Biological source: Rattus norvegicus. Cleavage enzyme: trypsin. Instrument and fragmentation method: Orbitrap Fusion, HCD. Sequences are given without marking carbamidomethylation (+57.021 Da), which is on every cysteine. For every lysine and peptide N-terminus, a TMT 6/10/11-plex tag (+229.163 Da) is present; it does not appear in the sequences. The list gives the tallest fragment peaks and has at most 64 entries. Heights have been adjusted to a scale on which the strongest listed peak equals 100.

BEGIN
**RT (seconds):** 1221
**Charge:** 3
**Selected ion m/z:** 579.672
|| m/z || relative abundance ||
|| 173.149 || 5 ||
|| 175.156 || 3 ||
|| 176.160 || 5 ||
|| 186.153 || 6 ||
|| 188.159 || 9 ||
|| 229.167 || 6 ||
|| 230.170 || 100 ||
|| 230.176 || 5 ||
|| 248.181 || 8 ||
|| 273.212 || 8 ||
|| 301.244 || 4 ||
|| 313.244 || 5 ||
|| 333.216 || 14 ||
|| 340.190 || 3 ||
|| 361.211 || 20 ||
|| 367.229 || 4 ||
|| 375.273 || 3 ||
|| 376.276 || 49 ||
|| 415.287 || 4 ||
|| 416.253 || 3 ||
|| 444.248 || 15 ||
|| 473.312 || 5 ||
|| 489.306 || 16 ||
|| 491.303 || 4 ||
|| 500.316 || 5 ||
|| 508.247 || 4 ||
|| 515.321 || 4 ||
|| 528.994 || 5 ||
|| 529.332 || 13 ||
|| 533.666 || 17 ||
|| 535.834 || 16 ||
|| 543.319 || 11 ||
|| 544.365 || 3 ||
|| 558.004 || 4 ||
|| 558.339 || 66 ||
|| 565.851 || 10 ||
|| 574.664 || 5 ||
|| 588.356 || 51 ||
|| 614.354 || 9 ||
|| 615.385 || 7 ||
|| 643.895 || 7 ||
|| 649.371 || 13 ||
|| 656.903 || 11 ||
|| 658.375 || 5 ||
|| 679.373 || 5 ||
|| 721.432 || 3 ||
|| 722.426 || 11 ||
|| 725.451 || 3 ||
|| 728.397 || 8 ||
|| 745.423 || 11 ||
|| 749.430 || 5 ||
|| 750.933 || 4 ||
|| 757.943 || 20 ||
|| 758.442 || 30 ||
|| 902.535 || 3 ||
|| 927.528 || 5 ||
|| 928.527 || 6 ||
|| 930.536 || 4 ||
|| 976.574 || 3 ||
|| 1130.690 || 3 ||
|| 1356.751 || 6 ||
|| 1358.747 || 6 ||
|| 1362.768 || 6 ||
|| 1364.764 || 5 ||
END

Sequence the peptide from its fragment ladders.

The neutral mass of the precursor (m/z 579.672, 3+) is 1735.994 Da.

y series read C-terminus first; origin at water plus a proton (19.018):
y1 376.276: +357.258 = K(+229.16)
y2 491.303: +115.027 = D
y3 588.356: +97.053 = P
y(n) 1130.690: +542.334 = residues left unassigned
From the last y ion up to MH+: 606.31 = residues left unassigned

Series: b; read from: N-terminus; start: a proton (1.007):
b1 361.211: +360.204 = M with the terminal +229.16
b2 508.247: +147.036 = M(+15.99)

Given the precursor mass, the b ion at 508.247 and the y ion at 1130.690 break bonds that are 99.07 apart: V

Partial sequence: MM[Oxidation]V(542.334 Da)PDK.

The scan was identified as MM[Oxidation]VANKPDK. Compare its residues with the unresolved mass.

542.334: ANK[TMT6plex], 542.338 by calculation
Calculated mass 1735.993 Da; observed 1735.994 Da.

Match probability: 95%
Ion assignments: y1 = 376.276, y2 = 491.303, y3 = 588.356, y4^2 = 473.312, y6 = 1130.690, y6^2 = 565.851, y7^2 = 615.385, b1 = 361.211, b2 = 508.247, b2-CH4SO = 444.248, b3-CH4SO = 543.319, b4-CH4SO = 614.354, b5-CH4SO = 728.397, a1 = 333.216, prec-CH4SO^3 = 558.339, intact tag = 230.170